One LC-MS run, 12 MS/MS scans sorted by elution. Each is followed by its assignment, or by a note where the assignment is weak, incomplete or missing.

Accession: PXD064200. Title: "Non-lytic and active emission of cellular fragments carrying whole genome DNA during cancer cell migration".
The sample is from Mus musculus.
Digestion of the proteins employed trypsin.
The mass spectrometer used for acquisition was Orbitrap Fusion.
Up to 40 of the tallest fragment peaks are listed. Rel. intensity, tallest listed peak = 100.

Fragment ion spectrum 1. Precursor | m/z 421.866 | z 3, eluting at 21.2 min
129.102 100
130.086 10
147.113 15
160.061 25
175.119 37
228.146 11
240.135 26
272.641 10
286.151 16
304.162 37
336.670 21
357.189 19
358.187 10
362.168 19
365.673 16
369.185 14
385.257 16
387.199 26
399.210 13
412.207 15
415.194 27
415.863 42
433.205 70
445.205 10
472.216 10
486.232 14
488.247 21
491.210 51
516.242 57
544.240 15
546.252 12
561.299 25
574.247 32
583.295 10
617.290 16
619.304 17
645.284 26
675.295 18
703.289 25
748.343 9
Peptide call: RETEEK(cm)EER - 0.70
Assignments: 433.205 [y3] | 516.242 [b4] | 415.863 [precursor-H2O(3+)] | 304.162 [y2] | 175.119 [y1] | 415.194 [y3-H2O] | 645.284 [b5] | 387.199 [b3] | 488.247 [a4] | 619.304 [y4] | 617.290 [a5] | 365.673 [y5-H2O(2+)] | 286.151 [b2] | 369.185 [b3-H2O] | 748.343 [y5]

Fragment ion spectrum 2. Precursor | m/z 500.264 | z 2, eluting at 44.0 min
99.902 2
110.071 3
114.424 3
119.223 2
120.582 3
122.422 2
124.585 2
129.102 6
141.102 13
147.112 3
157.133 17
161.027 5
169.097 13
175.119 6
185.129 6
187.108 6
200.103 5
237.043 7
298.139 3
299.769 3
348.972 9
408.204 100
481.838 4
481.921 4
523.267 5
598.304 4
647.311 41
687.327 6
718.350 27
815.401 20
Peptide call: ALPAGTS(fo)AQR - 0.25; alternatively ALPAGT(fo)SAQR - 0.10
Assignments, taking the likeliest candidate: 408.204 [y8(2+)] | 647.311 [y6] | 718.350 [y7] | 815.401 [y8] | 157.133 [a2] | 141.102 [int(PA-CO)] | 169.097 [int(PA)] | 175.119 [y1] | 185.129 [b2] | 200.103 [int(AQ)]

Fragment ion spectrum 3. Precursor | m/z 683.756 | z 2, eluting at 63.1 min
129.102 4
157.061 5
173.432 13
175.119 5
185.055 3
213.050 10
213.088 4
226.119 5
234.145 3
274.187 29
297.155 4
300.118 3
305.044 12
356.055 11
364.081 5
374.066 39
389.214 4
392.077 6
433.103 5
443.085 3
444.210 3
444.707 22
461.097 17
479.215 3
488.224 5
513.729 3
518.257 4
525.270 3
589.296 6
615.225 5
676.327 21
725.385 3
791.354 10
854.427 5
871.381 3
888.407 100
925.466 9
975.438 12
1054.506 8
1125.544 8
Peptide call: (fo)-C(cm)DSSPDSAEDVR - 0.90
Mods: formylation on the N-terminus and carboxymethylation on C1; Calculated mass: 1365.4991 Da; Species: Bos taurus; Residues whose order the peaks leave open: C1-D2
Assignments: 888.407 [y8] | 374.066 [b3-H2O] | 274.187 [y2] | 444.707 [y8(2+)] | 676.327 [y6] | 461.097 [b4-H2O] | 305.044 [b2] | 975.438 [y9] | 791.354 [y7] | 392.077 [b3] | 589.296 [y5] | 488.224 [y9(2+)] | 615.225 [int(PDSAED)] | 175.119 [y1] | 364.081 [a3] | 389.214 [y3] | 213.088 [int(PD)] | 518.257 [y4] | 871.381 [y8-NH3] | 300.118 [int(SPD)] | 479.215 [y9-H2O(2+)]

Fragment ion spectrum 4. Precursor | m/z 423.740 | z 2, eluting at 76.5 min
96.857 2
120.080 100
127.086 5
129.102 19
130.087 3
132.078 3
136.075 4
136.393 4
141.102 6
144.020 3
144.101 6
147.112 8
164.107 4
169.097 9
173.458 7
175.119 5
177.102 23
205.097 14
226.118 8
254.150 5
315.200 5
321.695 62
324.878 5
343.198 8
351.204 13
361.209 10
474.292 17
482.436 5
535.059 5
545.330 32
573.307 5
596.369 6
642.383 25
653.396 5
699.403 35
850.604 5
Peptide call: FGPALS(fo)VK - 0.85
Mods: formylation on S6; Calculated mass: 845.4647 Da; Residues whose order the peaks leave open: S6-V7
Assignments: 120.080 [imm(F)] | 321.695 [y6(2+)] | 699.403 [y7] | 545.330 [y5] | 642.383 [y6] | 177.102 [a2] | 129.102 [y1-H2O] | 474.292 [y4] | 205.097 [b2] | 361.209 [y3] | 169.097 [int(PA)] | 147.112 [y1] | 343.198 [y3-H2O] | 226.118 [int(GPA)] | 141.102 [int(PA-CO)] | 130.087 [y1-NH3]

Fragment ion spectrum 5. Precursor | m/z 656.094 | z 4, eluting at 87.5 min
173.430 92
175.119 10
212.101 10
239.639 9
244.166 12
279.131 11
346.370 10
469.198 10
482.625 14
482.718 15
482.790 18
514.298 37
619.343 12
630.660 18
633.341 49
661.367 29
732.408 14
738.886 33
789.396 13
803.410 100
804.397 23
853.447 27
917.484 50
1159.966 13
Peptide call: AVRGNDGRPTQLPNEVNAAFPLER - 0.90
Mods: none; Calculated mass: 2620.3470 Da; Residues whose order the peaks leave open: A1-L12, P13-N14, N17-A18, P21-E23
Assignments: 803.410 [b15(2+)] | 917.484 [y8] | 633.341 [b12(2+)] | 514.298 [y4] | 738.886 [b14(2+)] | 661.367 [y5] | 630.660 [b18(3+)] | 732.408 [y6] | 212.101 [int(PN)] | 175.119 [y1]

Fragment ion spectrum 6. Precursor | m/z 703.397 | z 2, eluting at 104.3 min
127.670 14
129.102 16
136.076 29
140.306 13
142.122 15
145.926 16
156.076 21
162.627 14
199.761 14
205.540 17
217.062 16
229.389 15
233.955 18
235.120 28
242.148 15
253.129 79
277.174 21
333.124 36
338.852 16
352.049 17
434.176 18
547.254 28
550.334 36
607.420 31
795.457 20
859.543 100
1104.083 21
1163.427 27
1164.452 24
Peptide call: LTM(ox)GQPLVILAPH - 0.85
Mods: oxidation on M3; Calculated mass: 1404.7799 Da; Peptide ends: one end was not made by the enzyme; Residues whose order the peaks leave open: L1-Q5, P6-V8, I9-A11
Assignments: 859.543 [y8] | 253.129 [y2] | 333.124 [int(M(ox)GQ)] | 550.334 [y5] | 607.420 [int(PLVILA)] | 235.120 [y2-H2O] | 547.254 [b5] | 156.076 [y1]

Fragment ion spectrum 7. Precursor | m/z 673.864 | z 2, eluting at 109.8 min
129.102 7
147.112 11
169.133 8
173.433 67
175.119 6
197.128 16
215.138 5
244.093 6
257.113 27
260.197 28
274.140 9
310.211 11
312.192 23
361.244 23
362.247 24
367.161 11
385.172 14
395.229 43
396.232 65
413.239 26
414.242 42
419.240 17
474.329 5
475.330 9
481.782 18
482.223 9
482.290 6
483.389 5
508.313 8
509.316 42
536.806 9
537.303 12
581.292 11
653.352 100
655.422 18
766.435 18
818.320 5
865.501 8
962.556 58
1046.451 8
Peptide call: (fo)-LDQPVIPHPFR - 0.80
Assignments: 653.352 [y5] | 962.556 [y8] | 257.113 [b2] | 766.435 [y6] | 481.782 [y8(2+)] | 419.240 [y3] | 385.172 [b3] | 537.303 [y9-NH3(2+)] | 310.211 [int(PVI)] | 367.161 [b3-H2O] | 581.292 [b5] | 482.223 [b4] | 865.501 [y7] | 175.119 [y1]

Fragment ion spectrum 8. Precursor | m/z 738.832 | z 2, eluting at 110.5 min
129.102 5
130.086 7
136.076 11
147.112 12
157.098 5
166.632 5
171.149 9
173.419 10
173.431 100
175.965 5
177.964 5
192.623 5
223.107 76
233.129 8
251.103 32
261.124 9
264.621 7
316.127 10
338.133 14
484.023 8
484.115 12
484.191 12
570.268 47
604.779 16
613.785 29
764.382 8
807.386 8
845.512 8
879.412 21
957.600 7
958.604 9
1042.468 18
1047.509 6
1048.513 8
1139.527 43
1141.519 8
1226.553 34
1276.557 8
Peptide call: SYSPYDM(ox)LES(fo)IK - 0.85
Mods: oxidation on M7 and formylation on S10; Calculated mass: 1475.6490 Da; Species: Mus musculus; Residues whose order the peaks leave open: S1-Y2, M7-I11
Assignments: 223.107 [a2] | 570.268 [y9(2+)] | 1139.527 [y9] | 1226.553 [y10] | 251.103 [b2] | 613.785 [y10(2+)] | 879.412 [y7] | 1042.468 [y8] | 604.779 [y10-H2O(2+)] | 338.133 [b3] | 147.112 [y1] | 136.076 [imm(Y)] | 261.124 [int(PY)] | 764.382 [y6] | 233.129 [int(PY-CO)] | 130.086 [y1-NH3] | 129.102 [y1-H2O]

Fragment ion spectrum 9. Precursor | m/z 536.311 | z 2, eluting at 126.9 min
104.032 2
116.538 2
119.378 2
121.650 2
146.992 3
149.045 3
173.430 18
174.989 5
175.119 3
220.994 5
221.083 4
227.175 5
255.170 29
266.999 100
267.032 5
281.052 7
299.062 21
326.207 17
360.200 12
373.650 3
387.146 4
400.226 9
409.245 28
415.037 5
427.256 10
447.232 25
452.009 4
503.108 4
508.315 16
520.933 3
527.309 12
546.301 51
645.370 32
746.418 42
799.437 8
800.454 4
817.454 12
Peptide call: (fo)-LLATVVSGQR - 0.90
Mods: formylation on the N-terminus; Calculated mass: 1070.6084 Da; Residues whose order the peaks leave open: L1-L2, G8-Q9
Assignments: 546.301 [y5] | 746.418 [y7] | 645.370 [y6] | 255.170 [b2] | 409.245 [b4-H2O] | 447.232 [y4] | 326.207 [b3] | 508.315 [b5-H2O] | 817.454 [y8] | 527.309 [precursor-H2O(2+)] | 360.200 [y3] | 427.256 [b4] | 400.226 [y8-H2O(2+)] | 799.437 [y8-H2O] | 227.175 [a2] | 175.119 [y1]

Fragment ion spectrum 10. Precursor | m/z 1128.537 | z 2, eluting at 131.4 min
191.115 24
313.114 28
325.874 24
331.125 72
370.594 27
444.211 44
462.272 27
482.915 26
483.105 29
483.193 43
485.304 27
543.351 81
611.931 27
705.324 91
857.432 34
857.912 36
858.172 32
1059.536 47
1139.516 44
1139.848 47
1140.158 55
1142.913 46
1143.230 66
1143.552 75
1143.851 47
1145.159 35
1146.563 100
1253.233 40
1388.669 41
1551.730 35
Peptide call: (fo)-STNINFYEISSDENAPSVIK - 0.35
Assignments: 1146.563 [y11] | 705.324 [b6] | 543.351 [y5] | 331.125 [b3] | 1059.536 [y10] | 444.211 [b4] | 1388.669 [y13] | 1551.730 [y14] | 313.114 [b3-H2O]

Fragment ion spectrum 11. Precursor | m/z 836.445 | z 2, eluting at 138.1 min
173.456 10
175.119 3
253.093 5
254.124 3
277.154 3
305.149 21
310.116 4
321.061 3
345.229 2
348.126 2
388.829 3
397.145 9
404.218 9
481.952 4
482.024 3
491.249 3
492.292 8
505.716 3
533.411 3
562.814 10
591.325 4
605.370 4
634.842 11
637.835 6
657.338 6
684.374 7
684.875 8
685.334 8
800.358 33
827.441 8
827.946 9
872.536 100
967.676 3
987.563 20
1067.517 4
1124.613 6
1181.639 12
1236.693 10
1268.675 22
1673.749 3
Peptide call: (fo)-LYVSGHDPGLIFGIR - 0.75
Assignments: 872.536 [y8] | 800.358 [b7] | 1268.675 [y12] | 305.149 [b2] | 987.563 [y9] | 1181.639 [y11] | 634.842 [y12(2+)] | 562.814 [y10(2+)] | 827.946 [precursor-H2O(2+) isotope] | 404.218 [b3] | 397.145 [int(SGHD)] | 492.292 [y4] | 827.441 [precursor-H2O(2+)] | 684.875 [y13(2+) isotope] | 685.334 [b6] | 684.374 [y13(2+)] | 657.338 [a6] | 1124.613 [y10] | 253.093 [int(HD)] | 1067.517 [b10] | 591.325 [y11(2+)] | 310.116 [int(GHD)] | 175.119 [y1] | 277.154 [a2] | 491.249 [b4] | 345.229 [y3]

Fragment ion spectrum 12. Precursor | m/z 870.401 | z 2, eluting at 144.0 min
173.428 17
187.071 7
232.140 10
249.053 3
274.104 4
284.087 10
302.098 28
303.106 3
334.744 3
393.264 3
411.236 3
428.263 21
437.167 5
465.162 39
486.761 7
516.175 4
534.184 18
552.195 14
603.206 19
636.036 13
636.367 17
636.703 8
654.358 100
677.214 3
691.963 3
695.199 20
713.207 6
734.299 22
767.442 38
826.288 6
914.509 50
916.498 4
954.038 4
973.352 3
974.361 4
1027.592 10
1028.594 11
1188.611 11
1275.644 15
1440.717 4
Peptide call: (fo)-SGEYSC(cm)IFLPEPVGR - 0.85; alternatively S(fo)GEYSC(cm)IFLPEPVGR - 0.05
Mods: formylation on the N-terminus and carboxymethylation on C6; Calculated mass: 1738.7872 Da; Species: Mus musculus; Residues whose order the peaks leave open: S1-E3, P10-E11, P12-V13, G14-R15
Assignments, taking the likeliest candidate: 654.358 [y6] | 914.509 [y8] | 465.162 [b4] | 767.442 [y7] | 302.098 [b3] | 428.263 [y4] | 695.199 [b6-H2O] | 534.184 [b5-H2O] | 1275.644 [y11] | 552.195 [b5] | 1028.594 [y9 isotope] | 1188.611 [y10] | 232.140 [y2] | 284.087 [b3-H2O] | 1027.592 [y9] | 187.071 [int(GE)] | 826.288 [b7] | 713.207 [b6] | 437.167 [a4] | 974.361 [b8 isotope] | 274.104 [a3] | 973.352 [b8] | 411.236 [y4-NH3] | 249.053 [int(SC(cm))]